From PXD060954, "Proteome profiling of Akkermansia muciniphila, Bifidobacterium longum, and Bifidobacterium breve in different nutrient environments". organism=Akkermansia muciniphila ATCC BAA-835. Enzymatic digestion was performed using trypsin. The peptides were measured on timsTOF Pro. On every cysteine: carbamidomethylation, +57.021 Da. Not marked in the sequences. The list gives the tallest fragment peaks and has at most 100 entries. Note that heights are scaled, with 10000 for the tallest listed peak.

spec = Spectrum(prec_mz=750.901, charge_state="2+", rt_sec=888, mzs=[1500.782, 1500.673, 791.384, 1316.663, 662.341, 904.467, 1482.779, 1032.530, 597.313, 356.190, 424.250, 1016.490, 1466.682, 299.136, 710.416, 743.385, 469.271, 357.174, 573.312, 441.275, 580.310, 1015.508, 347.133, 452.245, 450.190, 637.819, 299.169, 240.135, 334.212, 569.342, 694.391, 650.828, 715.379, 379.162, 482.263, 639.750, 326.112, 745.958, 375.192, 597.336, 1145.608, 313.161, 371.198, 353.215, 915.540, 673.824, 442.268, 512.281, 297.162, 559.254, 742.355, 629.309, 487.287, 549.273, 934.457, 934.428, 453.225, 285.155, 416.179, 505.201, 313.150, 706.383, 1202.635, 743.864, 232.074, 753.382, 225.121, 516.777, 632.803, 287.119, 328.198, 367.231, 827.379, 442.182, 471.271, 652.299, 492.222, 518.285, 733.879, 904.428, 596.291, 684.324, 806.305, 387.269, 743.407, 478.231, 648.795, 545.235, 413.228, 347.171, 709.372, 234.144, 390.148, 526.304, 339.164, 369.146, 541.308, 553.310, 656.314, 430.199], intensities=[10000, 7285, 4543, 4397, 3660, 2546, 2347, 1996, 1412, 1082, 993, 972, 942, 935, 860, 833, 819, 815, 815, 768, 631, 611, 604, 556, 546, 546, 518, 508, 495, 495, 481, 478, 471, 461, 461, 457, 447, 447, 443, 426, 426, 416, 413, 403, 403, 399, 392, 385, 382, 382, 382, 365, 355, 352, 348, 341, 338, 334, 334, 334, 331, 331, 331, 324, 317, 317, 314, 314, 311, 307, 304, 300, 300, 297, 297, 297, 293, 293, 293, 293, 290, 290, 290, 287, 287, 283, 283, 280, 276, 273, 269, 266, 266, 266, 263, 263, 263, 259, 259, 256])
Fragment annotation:
1500.782 → p
791.384 → y8
1316.663 → y13
662.341 → y7
904.467 → y9
1032.530 → y10
356.190 → b4
710.416 → b7
469.271 → b5
357.174 → internal LEN
573.312 → y11 2+
580.310 → b6-NH3
1015.508 → y10-NH3
452.245 → b5-NH3
299.169 → b3
715.379 → y14 2+
597.336 → b6
1145.608 → y11
285.155 → internal LNG
706.383 → y14-H2O 2+
1202.635 → y12
516.777 → y10 2+
328.198 → a4
234.144 → y2
339.164 → b4-NH3
Call: ALNGLQLENGGTVSK (prob. 99%)
Modifications: none | Monoisotopic mass: 1499.7944 Da | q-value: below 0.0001 | Protein: GTP cyclohydrolase 1 type 2 homolog (Amuc_0007, B2UL65) | Protein's organism: Akkermansia muciniphila | Observed mass: 1499.787 Da